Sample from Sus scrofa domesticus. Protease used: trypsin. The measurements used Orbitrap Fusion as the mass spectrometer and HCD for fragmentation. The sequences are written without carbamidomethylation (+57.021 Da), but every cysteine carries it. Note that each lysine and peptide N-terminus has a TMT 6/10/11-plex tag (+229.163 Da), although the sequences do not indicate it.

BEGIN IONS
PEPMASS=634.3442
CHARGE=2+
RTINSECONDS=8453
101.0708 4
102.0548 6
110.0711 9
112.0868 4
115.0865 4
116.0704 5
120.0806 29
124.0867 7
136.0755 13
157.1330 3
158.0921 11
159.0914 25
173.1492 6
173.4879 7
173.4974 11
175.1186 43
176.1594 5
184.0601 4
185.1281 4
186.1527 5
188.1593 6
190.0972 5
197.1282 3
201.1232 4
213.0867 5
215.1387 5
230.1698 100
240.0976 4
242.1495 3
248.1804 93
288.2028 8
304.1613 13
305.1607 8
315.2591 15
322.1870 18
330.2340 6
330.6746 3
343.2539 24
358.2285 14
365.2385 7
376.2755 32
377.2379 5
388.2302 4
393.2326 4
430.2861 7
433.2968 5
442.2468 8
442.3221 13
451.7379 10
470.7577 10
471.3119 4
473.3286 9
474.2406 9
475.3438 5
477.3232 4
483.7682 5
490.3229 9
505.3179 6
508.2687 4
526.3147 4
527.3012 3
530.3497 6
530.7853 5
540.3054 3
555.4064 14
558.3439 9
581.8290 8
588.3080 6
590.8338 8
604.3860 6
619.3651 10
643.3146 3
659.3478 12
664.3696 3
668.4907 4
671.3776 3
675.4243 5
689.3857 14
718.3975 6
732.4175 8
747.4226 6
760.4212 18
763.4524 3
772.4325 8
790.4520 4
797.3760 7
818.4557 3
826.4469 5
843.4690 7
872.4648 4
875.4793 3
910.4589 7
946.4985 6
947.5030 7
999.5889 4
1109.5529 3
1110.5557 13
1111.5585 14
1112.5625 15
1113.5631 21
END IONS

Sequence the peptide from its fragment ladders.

The precursor is at m/z 634.3442, its charge is 2+, and its neutral mass is 1266.674 Da.

The y series is read from the C-terminus and starts from water plus a proton (19.018):
y1 175.1186: +156.1008 = R
y2 322.1870: +147.0684 = F
y3 508.2687: +186.0817 = W
y 797.3760: +289.1073 = an unassigned stretch
y 910.4589: +113.0829 = L/I
Between the last y ion and the whole peptide (MH+): 357.22 = Q with the terminal +229.16

The b series is read from the N-terminus and starts from a proton (1.007):
b1 358.2285: +357.2212 = Q with the terminal +229.16
b2 471.3119: +113.0834 = L/I
b3 558.3439: +87.0320 = S
b4 689.3857: +131.0418 = M
b5 760.4212: +71.0355 = A
b6 946.4985: +186.0773 = W
From the final b ion to the full peptide (MH+, water subtracted): 303.17 = a gap consistent with F + R

For the matched peptide, QISMAWFR, the calculated mass is 1266.675 Da. The mass differences alone cannot distinguish L from I.

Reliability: firm, 99%
Marked peaks: imm Q = 101.0708, imm R-NH3 = 112.0868, imm F = 120.0806, y1-NH3 = 158.0921, imm W = 159.0914, y1 = 175.1186, cleaved tag = 230.1698, y2-NH3 = 305.1607, y2 = 322.1870, a1 = 330.2340, b1 = 358.2285, b2 = 471.3119, y3 = 508.2687, a3 = 530.3497, b3 = 558.3439, b4-H2O = 671.3776, b4 = 689.3857, b5 = 760.4212, y6 = 797.3760, y7 = 910.4589, b6 = 946.4985, b6 isotope = 947.5030